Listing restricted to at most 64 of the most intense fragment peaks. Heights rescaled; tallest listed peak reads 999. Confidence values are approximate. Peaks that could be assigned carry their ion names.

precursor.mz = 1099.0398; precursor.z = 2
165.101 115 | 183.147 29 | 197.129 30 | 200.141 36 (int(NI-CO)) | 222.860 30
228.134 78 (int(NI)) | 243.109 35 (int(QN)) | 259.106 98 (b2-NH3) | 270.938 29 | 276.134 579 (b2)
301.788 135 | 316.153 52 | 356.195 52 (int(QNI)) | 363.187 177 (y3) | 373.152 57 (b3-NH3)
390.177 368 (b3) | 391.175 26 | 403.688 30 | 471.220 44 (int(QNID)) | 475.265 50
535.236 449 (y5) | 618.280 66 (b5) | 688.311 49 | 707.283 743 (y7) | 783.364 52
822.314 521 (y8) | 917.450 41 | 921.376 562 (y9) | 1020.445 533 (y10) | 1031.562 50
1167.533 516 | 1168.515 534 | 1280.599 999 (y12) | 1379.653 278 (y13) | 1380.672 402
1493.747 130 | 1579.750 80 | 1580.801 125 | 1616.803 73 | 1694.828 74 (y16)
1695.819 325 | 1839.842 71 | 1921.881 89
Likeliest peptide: FQNIDSLVLFVVN(deam)GDGDSEK, probability 0.99
Cleavages seen: 12 of 19
Protein's organism: Sordaria macrospora
Order not fixed by the main ion series: F1-Q2, S6-L7, L9-F10, G14-D15, G16-D17, S18-K20

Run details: Sample: Sordaria macrospora. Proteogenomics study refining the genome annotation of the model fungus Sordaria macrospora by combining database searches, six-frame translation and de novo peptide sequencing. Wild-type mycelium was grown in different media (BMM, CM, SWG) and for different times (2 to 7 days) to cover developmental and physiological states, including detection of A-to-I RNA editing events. Sample details: strain: R19027 (wild type); genotype: wild type; genome: PRJNA391581; material: mycelium; time: 7 days; medium: BMM liquid medium; method: trypsin digestion, pH 8. Protein cleavage by trypsin.